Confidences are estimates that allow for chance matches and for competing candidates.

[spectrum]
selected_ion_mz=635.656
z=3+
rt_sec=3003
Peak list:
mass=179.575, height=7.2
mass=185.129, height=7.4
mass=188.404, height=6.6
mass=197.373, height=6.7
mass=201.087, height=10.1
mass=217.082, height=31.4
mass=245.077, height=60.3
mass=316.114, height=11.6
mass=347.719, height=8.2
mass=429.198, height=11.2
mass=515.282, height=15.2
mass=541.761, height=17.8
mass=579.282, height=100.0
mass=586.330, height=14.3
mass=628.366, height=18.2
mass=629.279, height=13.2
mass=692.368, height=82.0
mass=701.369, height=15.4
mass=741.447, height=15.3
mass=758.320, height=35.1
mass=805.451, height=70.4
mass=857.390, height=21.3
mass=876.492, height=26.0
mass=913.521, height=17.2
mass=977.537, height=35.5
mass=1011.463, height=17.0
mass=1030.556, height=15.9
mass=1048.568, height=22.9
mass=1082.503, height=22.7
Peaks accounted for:
* 579.282 = y5
* 692.368 = y6
* 805.451 = y7
* 876.492 = y8
* 977.537 = y9
* 1048.568 = y10
* 245.077 = b2
* 316.114 = b3
* 629.279 = b6
* 758.320 = b7
* 857.390 = b8
* 515.282 = y5-64
* 628.366 = y6-64
* 741.447 = y7-64
* 1030.556 = y10-18
* 1011.463 = b10-18
* 1082.503 = b11-18
* 217.082 = a2
* 185.129 = int AL
* 201.087 = int EA
Suggested sequence: DEAEALEVATAILGM[Oxidation]DIK, probability 0.99
Mods: oxidation on M15
Theoretical neutral mass: 1903.9449 Da
Source protein: Succinate--CoA ligase [ADP-forming] subunit beta (sucC, A0A0D8FTE7)
Protein's organism: Ferrimicrobium acidiphilum

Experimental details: organism=Ferrimicrobium acidiphilum DSM 19497. Sample details: strain: DSM 19497; material: cells. Digestion protease: trypsin. The instrument was Orbitrap Fusion, and the fragmentation method was HCD.